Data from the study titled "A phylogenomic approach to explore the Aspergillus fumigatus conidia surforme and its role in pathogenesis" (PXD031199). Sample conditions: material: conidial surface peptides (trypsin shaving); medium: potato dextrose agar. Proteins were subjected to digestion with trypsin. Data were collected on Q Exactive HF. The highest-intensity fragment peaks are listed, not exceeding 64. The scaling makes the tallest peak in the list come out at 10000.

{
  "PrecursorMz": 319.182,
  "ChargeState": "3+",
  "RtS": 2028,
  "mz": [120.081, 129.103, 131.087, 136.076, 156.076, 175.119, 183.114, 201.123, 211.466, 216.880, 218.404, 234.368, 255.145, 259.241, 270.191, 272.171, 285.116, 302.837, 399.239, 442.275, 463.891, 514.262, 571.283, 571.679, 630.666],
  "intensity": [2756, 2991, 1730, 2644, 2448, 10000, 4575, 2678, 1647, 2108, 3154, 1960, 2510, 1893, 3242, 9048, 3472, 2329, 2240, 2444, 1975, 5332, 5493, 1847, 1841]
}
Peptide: RLEDGLPR
Probability: 0.99
Theoretical neutral mass: 954.5247 Da | Explained intensity: 49% | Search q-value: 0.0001 | Peptide ends: one end was not made by the enzyme | Residues whose order the peaks leave open: R1-L2
Identified fragments: 175.12 y1 | 272.17 y2 | 442.28 y4 | 270.19 b2 | 399.24 b3 | 514.26 b4 | 571.28 b5 | 255.15 y2-NH3